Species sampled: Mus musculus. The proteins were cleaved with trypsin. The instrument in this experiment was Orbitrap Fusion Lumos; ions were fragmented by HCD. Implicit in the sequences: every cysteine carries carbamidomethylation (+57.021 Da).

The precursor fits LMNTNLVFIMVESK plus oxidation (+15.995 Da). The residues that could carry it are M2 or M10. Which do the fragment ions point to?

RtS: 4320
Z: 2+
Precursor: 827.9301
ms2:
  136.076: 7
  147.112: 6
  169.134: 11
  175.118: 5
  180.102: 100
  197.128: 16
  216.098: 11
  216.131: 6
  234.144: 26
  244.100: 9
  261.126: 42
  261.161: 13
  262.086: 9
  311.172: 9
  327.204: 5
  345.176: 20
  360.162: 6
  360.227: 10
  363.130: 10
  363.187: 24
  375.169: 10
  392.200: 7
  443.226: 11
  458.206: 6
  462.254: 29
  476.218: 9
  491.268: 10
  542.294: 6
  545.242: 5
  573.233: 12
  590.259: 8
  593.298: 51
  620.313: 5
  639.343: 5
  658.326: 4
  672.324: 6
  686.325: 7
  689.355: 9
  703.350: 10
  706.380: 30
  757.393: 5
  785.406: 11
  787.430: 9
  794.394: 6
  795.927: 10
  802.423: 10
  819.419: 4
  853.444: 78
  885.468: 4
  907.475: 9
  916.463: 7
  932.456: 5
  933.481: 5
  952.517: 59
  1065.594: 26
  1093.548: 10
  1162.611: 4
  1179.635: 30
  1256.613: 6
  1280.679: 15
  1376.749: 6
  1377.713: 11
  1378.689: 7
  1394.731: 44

The evidence from y5 at 593.298, y7 at 853.444 and y8 at 952.517 fits M2 and not M10. The site is M2: LM[Oxidation]NTNLVFIMVESK.

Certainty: 0.99
Marked peaks: 147.112 y1 +K, 234.144 y2 +S, 363.187 y3 +E, 462.254 y4 +V, 593.298 y5 +M, 706.380 y6 +I, 853.444 y7 +F, 952.517 y8 +V, 1065.594 y9 +L, 1179.635 y10 +N, 1280.679 y11 +T, 1394.731 y12 +N, 261.126 b2 +LM[Oxidation], 375.169 b3 +N, 476.218 b4 +T, 590.259 b5 +N, 703.350 b6 +L, 216.131 y2-H2O, 345.176 y3-H2O, 689.355 y6-NH3, 1162.611 y10-NH3, 1377.713 y12-NH3, 197.128 b2-CH4SO, 311.172 b3-CH4SO, 458.206 b4-H2O, 573.233 b5-NH3, 639.343 b6-CH4SO, 932.456 b8-NH3, 795.927 prec-CH4SO(2+), 819.419 prec-NH3(2+), 216.098 NT internal, 261.161 FI internal, 262.086 M[Oxidation]N internal, 327.204 NLV internal, 360.227 LVF internal, 363.130 M[Oxidation]NT internal, 392.200 FIM internal, 443.226 NTNL internal, 491.268 VFIM internal